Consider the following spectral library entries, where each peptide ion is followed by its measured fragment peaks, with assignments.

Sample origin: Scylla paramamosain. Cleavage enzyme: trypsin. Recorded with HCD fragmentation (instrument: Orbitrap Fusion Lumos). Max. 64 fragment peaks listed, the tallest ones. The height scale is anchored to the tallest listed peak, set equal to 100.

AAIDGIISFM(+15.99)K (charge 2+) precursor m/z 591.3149
110.071	85	?
115.087	51	a2+
120.081	65	F immonium
127.087	12	?
129.102	30	y1-H2O+
136.076	37	?
143.082	40	b2+
143.118	13	?
147.113	17	y1+
157.134	34	?
159.092	29	?
175.087	10	?
175.119	32	?
178.302	17	?
183.113	13	?
185.128	14	?
199.180	22	?
200.103	20	?
201.123	31	?
202.082	21	?
207.113	12	?
211.144	21	?
212.139	12	?
214.086	12	?
223.155	11	?
227.175	12	?
229.118	31	?
230.150	38	y2-CH4SO+
235.108	13	?
244.093	15	?
249.098	13	?
250.119	11	?
251.150	15	?
258.145	14	?
276.138	10	y2-H2O+
286.140	75	int IDG
288.203	14	?
294.148	68	y2+
300.156	11	int AID
315.130	17	?
330.181	14	?
353.218	23	?
357.177	14	int AIDG
362.182	12	?
363.142	13	?
365.146	18	?
371.229	20	int GIIS
377.219	38	y3-CH4SO+
399.224	18	int IDGI
428.214	13	b5+
441.216	40	y3+
464.250	93	y4-CH4SO+
502.229	18	?
527.261	12	?
528.248	79	y4+
577.334	75	y5-CH4SO+
641.332	53	y5+
690.418	13	y6-CH4SO+
747.440	66	y7-CH4SO+
811.438	33	y7+
844.457	10	?
862.467	100	y8-CH4SO+
926.465	41	y8+
975.551	15	y9-CH4SO+
Confidence: 99%

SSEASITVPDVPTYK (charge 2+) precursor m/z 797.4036
102.055	12	E immonium
110.071	11	?
120.081	6	?
129.066	5	?
129.102	12	y1-H2O+
136.076	13	Y immonium
147.076	6	a2+
147.113	7	y1+
155.081	6	?
155.118	4	?
157.061	13	b2-H2O+
159.076	5	int AS
173.128	10	int SI-CO
175.071	10	b2+
175.119	7	?
178.304	12	?
181.097	11	int PT-H2O
183.076	5	int EA-H2O
183.113	4	int SI-H2O
185.092	4	int PD-CO
197.128	6	int VP
199.071	9	int SE-H2O
199.108	9	int PT
201.087	8	int EA
201.123	7	int SI
213.087	26	int PD
215.139	4	int IT
217.082	11	int SE
242.113	5	?
252.098	6	?
254.150	4	?
270.109	11	int SEA-H2O
284.161	16	int SIT-H2O
286.103	29	b3-H2O+
288.119	10	int SEA
292.165	6	y2-H2O+
302.171	5	int SIT
304.114	13	b3+
310.176	33	y2+
312.155	29	int VPD
339.130	5	?
344.160	14	int PTY-H2O
355.197	6	?
357.140	10	b4-H2O+
362.171	7	int PTY
373.135	4	?
375.151	9	b4+
380.181	5	?
383.229	5	?
393.213	4	y3-H2O+
411.224	15	y3+
421.208	10	?
426.161	6	?
444.173	7	b5-H2O+
490.266	16	y4-H2O+
492.245	4	?
508.276	100	y4+
510.256	4	int PDVPT
570.255	5	?
607.344	25	y5+
655.307	4	?
819.424	42	y7+
918.493	5	y8+
1019.541	7	y9+
Confidence: 99%

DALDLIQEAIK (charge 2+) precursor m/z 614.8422
101.071	9	Q immonium
102.055	10	E immonium
110.071	85	?
120.081	78	?
127.087	31	?
129.102	26	y1-H2O+
130.065	10	?
130.086	14	y1-NH3+
136.076	36	?
141.066	10	?
147.113	35	y1+
157.133	16	?
159.076	100	a2+
159.092	30	?
166.086	14	?
173.128	9	?
175.087	11	?
175.119	27	?
178.303	57	?
182.081	10	?
183.113	10	?
187.071	78	b2+
199.180	23	?
201.123	34	?
223.155	13	?
227.175	11	?
229.118	51	?
242.150	28	?
251.150	19	?
254.150	11	?
255.134	15	?
258.108	29	?
260.197	20	y2+
296.197	8	?
300.155	30	b3+
311.135	10	int QEA-H2O
312.119	11	?
317.124	10	?
329.145	46	int QEA
331.234	31	y3+
342.202	29	int LDL
344.146	10	?
371.192	23	int IQE
388.162	9	?
397.208	11	?
415.182	38	b4+
424.219	9	?
442.229	38	int IQEA
442.265	10	y4-H2O+
460.276	32	y4+
470.261	12	int DLIQ
528.239	25	?
555.314	11	?
570.250	16	?
570.324	21	y5-H2O+
571.308	28	y5-NH3+
588.335	41	y5+
599.303	22	?
670.340	16	?
677.347	9	?
701.419	58	y6+
814.503	40	y7+
929.529	56	y8+
1042.615	11	y9+
Confidence: 99%